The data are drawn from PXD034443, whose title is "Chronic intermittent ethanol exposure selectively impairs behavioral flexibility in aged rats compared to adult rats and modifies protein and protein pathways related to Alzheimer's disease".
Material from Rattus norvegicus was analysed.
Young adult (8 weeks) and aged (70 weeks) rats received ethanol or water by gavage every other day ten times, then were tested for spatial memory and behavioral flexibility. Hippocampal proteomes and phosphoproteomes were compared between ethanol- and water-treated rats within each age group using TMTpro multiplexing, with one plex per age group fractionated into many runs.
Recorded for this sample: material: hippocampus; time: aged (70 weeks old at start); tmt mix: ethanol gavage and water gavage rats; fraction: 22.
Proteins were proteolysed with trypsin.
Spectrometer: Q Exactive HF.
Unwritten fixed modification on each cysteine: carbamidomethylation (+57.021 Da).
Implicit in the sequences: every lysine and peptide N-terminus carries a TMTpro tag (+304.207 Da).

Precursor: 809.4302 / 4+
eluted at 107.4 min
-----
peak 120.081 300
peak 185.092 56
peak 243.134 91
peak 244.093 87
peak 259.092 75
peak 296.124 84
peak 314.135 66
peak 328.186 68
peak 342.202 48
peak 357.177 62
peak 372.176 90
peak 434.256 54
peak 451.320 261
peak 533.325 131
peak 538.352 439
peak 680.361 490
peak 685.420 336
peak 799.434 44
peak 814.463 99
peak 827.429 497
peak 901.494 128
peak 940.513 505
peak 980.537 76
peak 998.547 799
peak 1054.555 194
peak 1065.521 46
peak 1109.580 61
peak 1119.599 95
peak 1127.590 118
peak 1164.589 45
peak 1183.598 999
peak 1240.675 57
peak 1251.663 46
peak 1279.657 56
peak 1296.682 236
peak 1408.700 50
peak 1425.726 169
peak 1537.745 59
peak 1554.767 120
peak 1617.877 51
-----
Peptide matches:
1. EVM[Oxidation]FLNELEEILDVIEPSEFSK, probability 0.99
PTMs: oxidation on M3
Intensity explained: 97%
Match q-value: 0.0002
Protein match: Serine/threonine-protein phosphatase 2A 56 kDa regulatory subunit (Ppp2r5d, A0A8I6A6K6)
Protein's organism: Rattus norvegicus
Precursor neutral mass: 3233.692 Da
Stretches of unproven order: I11-V14
Explained peaks: [(451.32, "y1"), (538.35, "y2"), (685.42, "y3"), (814.46, "y4"), (901.49, "y5"), (998.55, "y6"), (1127.59, "y7"), (1240.68, "y8"), (434.26, "b1"), (533.33, "b2"), (680.36, "b3"), (827.43, "b4"), (940.51, "b5"), (1054.56, "b6"), (1183.60, "b7"), (1296.68, "b8"), (1425.73, "b9"), (1554.77, "b10"), (980.54, "y6-H2O"), (1109.58, "y7-H2O"), (1119.60, "b7-CH4SO"), (1279.66, "b8-NH3"), (1408.70, "b9-NH3"), (1537.75, "b10-NH3"), (799.43, "a4"), (185.09, "internal PS"), (243.13, "internal EL"), (244.09, "internal NE"), (259.09, "internal EE"), (296.12, "internal EPS-H2O"), (314.14, "internal EPS"), (328.19, "internal LDV"), (342.20, "internal ILD"), (357.18, "internal LNE"), (372.18, "internal ELE"), (120.08, "F immonium")]